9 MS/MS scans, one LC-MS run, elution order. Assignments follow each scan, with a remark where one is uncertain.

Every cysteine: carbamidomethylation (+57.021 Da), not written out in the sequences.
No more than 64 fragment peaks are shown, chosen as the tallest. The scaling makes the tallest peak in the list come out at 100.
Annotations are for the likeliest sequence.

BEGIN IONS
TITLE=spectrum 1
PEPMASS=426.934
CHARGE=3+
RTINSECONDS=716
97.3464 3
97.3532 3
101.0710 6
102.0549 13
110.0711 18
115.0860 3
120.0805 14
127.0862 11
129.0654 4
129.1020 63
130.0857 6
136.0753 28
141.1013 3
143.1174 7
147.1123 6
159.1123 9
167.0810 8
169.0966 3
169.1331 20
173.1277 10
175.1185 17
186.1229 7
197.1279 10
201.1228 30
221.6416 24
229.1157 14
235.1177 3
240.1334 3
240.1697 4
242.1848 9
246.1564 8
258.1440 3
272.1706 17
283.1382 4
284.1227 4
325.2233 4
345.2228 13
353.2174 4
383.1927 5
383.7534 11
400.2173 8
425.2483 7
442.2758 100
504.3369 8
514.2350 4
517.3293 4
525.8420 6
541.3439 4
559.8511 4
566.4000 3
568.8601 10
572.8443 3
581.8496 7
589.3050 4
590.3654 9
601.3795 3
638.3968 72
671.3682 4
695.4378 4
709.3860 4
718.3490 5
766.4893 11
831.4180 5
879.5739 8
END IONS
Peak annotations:
102.0549,imm. E
169.1331,internal-PV-CO
175.1185,y1
197.1279,internal-PV
201.1228,a2
221.6416,y4^2+
229.1157,b2
242.1848,internal-LK
246.1564,y2
325.2233,internal-KPV
345.2228,y3
383.1927,b3-NH3
383.7534,y7^2+
400.2173,b3
425.2483,y4-NH3
442.2758,y4
525.8420,y9^2+
541.3439,y5
581.8496,y10-NH3^2+
590.3654,y10^2+
638.3968,y6
766.4893,y7
879.5739,y8
Assignment: VEK[Carbamyl]LKPVPVAR (prob. 0.85); alternatively something unlisted (prob. 0.15)
Modifications: carbamylation on K3 | Theoretical neutral mass: 1277.7820 Da | Residues whose order the peaks leave open: none

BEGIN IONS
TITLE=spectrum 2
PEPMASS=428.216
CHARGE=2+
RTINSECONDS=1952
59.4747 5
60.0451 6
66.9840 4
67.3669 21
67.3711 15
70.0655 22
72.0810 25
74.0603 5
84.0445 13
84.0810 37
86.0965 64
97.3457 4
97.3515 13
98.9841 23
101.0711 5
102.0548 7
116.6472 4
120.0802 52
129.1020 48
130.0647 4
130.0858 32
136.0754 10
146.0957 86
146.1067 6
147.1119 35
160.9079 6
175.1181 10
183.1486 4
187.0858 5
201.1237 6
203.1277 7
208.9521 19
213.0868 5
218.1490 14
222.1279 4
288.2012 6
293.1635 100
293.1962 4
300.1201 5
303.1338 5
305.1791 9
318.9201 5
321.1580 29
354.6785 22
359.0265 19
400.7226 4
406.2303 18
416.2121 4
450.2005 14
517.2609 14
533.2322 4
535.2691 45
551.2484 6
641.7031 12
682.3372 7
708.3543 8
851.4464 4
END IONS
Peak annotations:
60.0451,imm. S
74.0603,imm. T
84.0445,imm. E-H2O
84.0810,imm. K-NH3
102.0548,imm. E
120.0802,imm. F
129.1020,y1-H2O
130.0858,y1-NH3
146.0957,a1
147.1119,y1
201.1237,y2-NH3
218.1490,y2
293.1635,a2
305.1791,y3
321.1580,b2
406.2303,y4
450.2005,b3
517.2609,y5-H2O
533.2322,b4-H2O
535.2691,y5
551.2484,b4
682.3372,y6
Assignment: [Delta:H(2)C(2)]-FFETSAK (prob. 0.80); alternatively something unlisted (prob. 0.20)

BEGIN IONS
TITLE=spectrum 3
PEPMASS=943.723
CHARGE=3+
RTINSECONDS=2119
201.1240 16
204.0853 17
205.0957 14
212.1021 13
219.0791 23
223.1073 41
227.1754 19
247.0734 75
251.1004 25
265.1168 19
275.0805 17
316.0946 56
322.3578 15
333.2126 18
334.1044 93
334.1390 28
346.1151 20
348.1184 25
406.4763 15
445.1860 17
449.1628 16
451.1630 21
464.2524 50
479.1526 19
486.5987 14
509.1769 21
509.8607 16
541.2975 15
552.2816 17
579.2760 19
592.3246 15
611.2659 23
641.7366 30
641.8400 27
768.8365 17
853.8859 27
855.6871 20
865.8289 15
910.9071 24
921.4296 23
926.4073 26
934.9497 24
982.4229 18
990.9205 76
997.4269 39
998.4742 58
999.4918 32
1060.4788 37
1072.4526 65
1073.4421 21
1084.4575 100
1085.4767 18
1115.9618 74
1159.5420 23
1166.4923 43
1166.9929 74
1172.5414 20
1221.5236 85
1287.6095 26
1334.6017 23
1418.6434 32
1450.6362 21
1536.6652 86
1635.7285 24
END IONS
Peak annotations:
219.0791,a2
223.1073,internal-SY-CO
247.0734,b2
251.1004,internal-SY
265.1168,internal-YT
275.0805,internal-CN
316.0946,b3-H2O
333.2126,y3
334.1044,b3
346.1151,internal-CNA
348.1184,internal-SEM
445.1860,internal-CNAV
464.2524,y4
479.1526,b4-H2O
509.1769,internal-YCNA
579.2760,y5
611.2659,y11^2+
768.8365,y14^2+
853.8859,y16^2+
910.9071,y17^2+
990.9205,y18^2+
997.4269,y9
1072.4526,y19^2+
1084.4575,y10
1115.9618,y20^2+
1166.4923,y21^2+
1166.9929,y21^2+ M+1
1221.5236,y11
1334.6017,y12
1536.6652,y14
1635.7285,y15
Assignment: MDSYTSYCNAVSDIHSASEMDMSVK via the M+1 peak (prob. 0.99)
Modifications: only the fixed ones | Theoretical neutral mass: 2827.1445 Da | Species: Canis lupus | Residues whose order the peaks leave open: M1-D2, S12-D13, A17-M20, S23-K25

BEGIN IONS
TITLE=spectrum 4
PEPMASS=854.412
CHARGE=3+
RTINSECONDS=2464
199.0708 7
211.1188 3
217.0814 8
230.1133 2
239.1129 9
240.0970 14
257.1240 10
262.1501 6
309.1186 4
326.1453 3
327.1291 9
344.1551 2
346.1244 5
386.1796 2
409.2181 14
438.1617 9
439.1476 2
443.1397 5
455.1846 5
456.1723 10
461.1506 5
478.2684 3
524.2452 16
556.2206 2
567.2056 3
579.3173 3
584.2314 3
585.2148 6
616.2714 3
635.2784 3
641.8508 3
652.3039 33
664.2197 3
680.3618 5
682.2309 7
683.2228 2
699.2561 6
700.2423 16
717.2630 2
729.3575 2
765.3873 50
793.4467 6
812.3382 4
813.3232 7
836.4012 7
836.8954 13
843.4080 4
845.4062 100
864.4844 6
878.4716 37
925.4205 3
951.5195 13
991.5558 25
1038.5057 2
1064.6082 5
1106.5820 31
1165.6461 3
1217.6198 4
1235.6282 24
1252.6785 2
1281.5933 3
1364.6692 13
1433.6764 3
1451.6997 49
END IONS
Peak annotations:
386.1796,b3
478.2684,y4
579.3173,y5
616.2714,b5
680.3618,y6
729.3575,b6
793.4467,y7
843.4080,b7
864.4844,y8
951.5195,y9
1064.6082,y10
1165.6461,y11
1252.6785,y12
Assignment: TFHETLNCCGSSTLSALTTSMLK via the M+2 peak (prob. 0.90)
Modifications: only the fixed ones | Theoretical neutral mass: 2558.1815 Da | Residues whose order the peaks leave open: T1-H3, E4-T5, C8-S11, S20-K23

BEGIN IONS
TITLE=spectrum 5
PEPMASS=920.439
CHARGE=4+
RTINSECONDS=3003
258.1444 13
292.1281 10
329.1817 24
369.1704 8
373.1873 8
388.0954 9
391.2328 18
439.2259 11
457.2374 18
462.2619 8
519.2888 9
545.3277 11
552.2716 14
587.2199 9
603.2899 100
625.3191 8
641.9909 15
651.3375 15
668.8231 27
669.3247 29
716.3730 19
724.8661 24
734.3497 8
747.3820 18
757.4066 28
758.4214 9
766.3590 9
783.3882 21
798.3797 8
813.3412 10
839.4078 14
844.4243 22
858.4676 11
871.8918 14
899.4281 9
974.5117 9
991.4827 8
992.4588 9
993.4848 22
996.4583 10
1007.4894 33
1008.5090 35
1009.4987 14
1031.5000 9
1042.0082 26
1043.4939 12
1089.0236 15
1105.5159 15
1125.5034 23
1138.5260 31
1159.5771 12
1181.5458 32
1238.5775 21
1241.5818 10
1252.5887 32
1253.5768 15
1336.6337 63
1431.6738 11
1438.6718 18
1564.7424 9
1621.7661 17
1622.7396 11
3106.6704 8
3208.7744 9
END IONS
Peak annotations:
258.1444,b3
292.1281,internal-YQ
329.1817,b4
391.2328,internal-PPPV
439.2259,b5-H2O
457.2374,b5
519.2888,internal-PPPVAG
552.2716,internal-PAGTPQ
587.2199,internal-PQSNC
603.2899,y5
625.3191,b7
668.8231,y11^2+
669.3247,y11^2+ M+1
716.3730,y6
734.3497,y12^2+
766.3590,b9-NH3
783.3882,b9
844.4243,y7
991.4827,b11-NH3
993.4848,y18^2+
1007.4894,y8
1008.5090,b11
1042.0082,y19^2+
1138.5260,y9
1336.6337,y11
1438.6718,y26-H2O^2+
1564.7424,y13
1621.7661,y14
Assignment: GSIAQPAGTPQPQSNCPPPVAGPMPTMYQIPEMAR via the M+2 peak (prob. 0.35); alternatively GSIAQPAGTPQPQSN[Deamidated]CPPPVAGPMPTMYQIPEMAR via the M+1 peak (prob. 0.30); alternatively GSIAQPAGTPQ[Deamidated]PQSNCPPPVAGPMPTMYQIPEMAR via the M+1 peak (prob. 0.20); alternatively GSIAQPAGTPQPQ[Deamidated]SNCPPPVAGPMPTMYQIPEMAR via the M+1 peak (prob. 0.05)
Deamidation and a 13C precursor both add about 1 Da.

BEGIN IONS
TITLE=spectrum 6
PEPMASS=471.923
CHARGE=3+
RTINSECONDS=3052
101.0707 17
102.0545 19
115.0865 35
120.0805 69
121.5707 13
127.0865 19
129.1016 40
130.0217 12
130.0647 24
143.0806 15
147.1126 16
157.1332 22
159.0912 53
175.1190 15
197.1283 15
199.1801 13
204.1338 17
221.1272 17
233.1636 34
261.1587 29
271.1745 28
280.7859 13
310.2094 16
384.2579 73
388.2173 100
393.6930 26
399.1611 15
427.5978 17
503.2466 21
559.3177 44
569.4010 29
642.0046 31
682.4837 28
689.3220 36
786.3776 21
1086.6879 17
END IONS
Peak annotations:
127.0865,b2-H2O^2+
129.1016,y1-H2O
147.1126,y1
159.0912,imm. W
204.1338,y2
271.1745,b2
384.2579,b3
388.2173,y4
393.6930,y7^2+
503.2466,y5
689.3220,y6
786.3776,y7
Assignment: VK[Carbamyl]IMLPWDPSGK (prob. 0.70); alternatively [Carbamyl]-VKIMLPWDPSGK (prob. 0.20)
The site of the modification is ambiguous.
Species: Canis lupus

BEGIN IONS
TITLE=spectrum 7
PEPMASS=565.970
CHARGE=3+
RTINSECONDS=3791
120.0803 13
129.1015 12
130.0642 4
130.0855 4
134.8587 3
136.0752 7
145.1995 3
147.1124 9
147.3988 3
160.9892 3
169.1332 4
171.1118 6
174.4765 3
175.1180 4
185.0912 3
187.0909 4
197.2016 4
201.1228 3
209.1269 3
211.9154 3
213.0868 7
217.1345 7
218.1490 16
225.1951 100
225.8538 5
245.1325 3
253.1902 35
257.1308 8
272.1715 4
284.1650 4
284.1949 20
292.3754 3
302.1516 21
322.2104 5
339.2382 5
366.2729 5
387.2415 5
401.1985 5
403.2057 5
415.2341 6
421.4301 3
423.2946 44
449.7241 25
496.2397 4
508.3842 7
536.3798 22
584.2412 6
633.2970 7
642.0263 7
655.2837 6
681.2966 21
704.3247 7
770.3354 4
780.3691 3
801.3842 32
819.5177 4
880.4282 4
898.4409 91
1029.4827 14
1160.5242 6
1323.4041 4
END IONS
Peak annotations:
129.1015,y1-H2O
130.0855,y1-NH3
136.0752,imm. Y
147.1124,y1
171.1118,internal-LG
201.1228,y2-NH3
217.1345,internal-LM-CO
218.1490,y2
225.1951,a2
245.1325,internal-LM
253.1902,b2
284.1949,internal-ILG
302.1516,internal-GLM
366.2729,b3
401.1985,y7^2+
403.2057,internal-PPAH
415.2341,internal-LGLM
423.2946,b4
449.7241,y8^2+
496.2397,y4
508.3842,a5
536.3798,b5
584.2412,internal-PAHYD
633.2970,y5
655.2837,internal-PAHYDA
681.2966,internal-PPAHYD
704.3247,y6
801.3842,y7
880.4282,y8-H2O
898.4409,y8
1029.4827,y9
1160.5242,y10
Assignment: [Delta:H(2)C(2)]-LILGLMMPPAHYDAK (prob. 0.90)
Modifications: an acetaldehyde adduct on the N-terminus | Theoretical neutral mass: 1694.8888 Da | Residues whose order the peaks leave open: L1-I2, Y12-D13

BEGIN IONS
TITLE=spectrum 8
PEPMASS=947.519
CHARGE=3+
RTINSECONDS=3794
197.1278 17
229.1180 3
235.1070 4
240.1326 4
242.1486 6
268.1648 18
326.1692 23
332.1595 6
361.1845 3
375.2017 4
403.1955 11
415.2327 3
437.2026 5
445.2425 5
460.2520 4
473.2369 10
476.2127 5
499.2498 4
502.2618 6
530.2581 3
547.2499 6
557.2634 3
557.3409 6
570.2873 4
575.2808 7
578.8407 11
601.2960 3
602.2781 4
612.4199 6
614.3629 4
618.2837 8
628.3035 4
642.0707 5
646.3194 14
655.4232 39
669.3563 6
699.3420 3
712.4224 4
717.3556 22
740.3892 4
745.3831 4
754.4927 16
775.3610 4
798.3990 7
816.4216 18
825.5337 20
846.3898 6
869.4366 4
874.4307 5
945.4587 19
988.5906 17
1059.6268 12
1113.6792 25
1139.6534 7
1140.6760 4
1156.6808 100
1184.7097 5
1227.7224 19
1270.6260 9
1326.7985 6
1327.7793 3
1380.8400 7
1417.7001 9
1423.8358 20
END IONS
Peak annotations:
197.1278,internal-PV
229.1180,internal-VE
235.1070,internal-AY
240.1326,internal-APA
242.1486,b3
268.1648,internal-PVA
326.1692,internal-VEP
332.1595,internal-PAY
361.1845,internal-AAFA
403.1955,internal-APAY
415.2327,internal-FPVA
460.2520,b5
473.2369,internal-PIDF
502.2618,internal-PAYAV
570.2873,internal-PIDFP
575.2808,b6
578.8407,y10^2+
614.3629,y11^2+
628.3035,b7-H2O
646.3194,b7
655.4232,y5
669.3563,internal-PIDFPV
699.3420,b8-H2O
712.4224,y13^2+
717.3556,b8
754.4927,y6
816.4216,b9
825.5337,y7
945.4587,b10
988.5906,y8
1059.6268,y9
1139.6534,y10-NH3
1156.6808,y10
1227.7224,y11
1270.6260,b13
1326.7985,y12
1417.7001,b14
1423.8358,y13
Assignment: VAAFADAAVEPIDFPVAPAYAVPK[Carbamyl]VLR (prob. 0.90)
Modifications: carbamylation on K24 | Theoretical neutral mass: 2839.5273 Da | Species: Canis lupus | Residues whose order the peaks leave open: V1-A3, F4-A5, P11-D13, P23-R27

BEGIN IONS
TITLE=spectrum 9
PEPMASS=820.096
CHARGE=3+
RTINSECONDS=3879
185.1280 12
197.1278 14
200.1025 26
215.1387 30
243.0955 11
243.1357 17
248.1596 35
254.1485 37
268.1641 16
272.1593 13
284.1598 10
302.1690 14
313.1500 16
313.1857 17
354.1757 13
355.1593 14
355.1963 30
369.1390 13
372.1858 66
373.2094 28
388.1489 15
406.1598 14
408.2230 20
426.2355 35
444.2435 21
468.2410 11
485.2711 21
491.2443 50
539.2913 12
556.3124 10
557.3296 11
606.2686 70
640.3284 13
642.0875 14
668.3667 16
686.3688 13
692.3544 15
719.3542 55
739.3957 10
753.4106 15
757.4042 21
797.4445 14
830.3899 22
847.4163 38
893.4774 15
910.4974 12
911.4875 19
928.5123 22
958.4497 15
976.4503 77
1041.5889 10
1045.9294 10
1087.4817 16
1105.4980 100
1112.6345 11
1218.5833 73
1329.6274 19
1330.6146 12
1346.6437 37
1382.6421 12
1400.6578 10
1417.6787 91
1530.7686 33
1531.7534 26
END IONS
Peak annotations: no assignments
Assignment: unknown

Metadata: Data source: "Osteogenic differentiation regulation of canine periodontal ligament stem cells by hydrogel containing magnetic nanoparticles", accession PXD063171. Biological source: Canis lupus lupus. Experimental condition: material: periodontal ligament stem cells. Protease: trypsin. The mass spectrometer used for acquisition was Q Exactive.